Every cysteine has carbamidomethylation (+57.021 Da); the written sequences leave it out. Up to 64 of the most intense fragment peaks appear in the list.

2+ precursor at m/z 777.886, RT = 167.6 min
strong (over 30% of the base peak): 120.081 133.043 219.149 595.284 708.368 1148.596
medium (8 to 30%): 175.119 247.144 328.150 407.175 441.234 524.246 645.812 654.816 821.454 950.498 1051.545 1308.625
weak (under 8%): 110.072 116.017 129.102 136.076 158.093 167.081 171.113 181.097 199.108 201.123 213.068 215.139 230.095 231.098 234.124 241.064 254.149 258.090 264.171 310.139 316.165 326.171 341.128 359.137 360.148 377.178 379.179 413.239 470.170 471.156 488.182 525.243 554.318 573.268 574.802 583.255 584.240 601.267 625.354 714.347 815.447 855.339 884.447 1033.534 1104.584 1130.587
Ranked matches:
- FVCPTEIIAFSN[+0.9840]R (near certain)
Formula: C70H107N17O21S
Backbone bonds with an ion: 10 of 12
Species: Homo sapiens
Observed mass: 1553.757 Da
Order not shown by the fragments: F1-V2, S11-N12
Assigned peaks: 120.081: imm F; 133.043: imm C(cam); 158.093: y(1)-17; 171.113: internal PT-28; 175.119: y(1); 181.097: internal PT-18; 199.108: internal PT; 219.149: a(2); 230.095: internal CP-28; 231.098: internal TE; 247.144: b(2); 258.090: internal CP; 310.139: internal PTE-18; 328.150: internal PTE; 341.128: internal CPT-18; 359.137: internal CPT; 360.148: y(3)-17; 377.178: y(3); 379.179: a(3); 407.175: b(3); 441.234: internal PTEI; 488.182: internal CPTE; 524.246: y(4); 554.318: internal PTEII; 574.802: y(10)^2; 595.284: y(5); 625.354: internal PTEIIA; 645.812: y(11)-18^2; 654.816: y(11)^2; 708.368: y(6); 821.454: y(7); 950.498: y(8); 1033.534: y(9)-18; 1051.545: y(9); 1130.587: y(10)-18; 1148.596: y(10); 1308.625: y(11)

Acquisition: The specimen is from Homo sapiens. Sample details: material: colon mucosa biopsy (sigmoid); clinical group: ulcerative colitis (non-inflamed tissue); method: nanoLC C18, Q Exactive Plus, positive DDA, label-free. Fragmentation | HCD.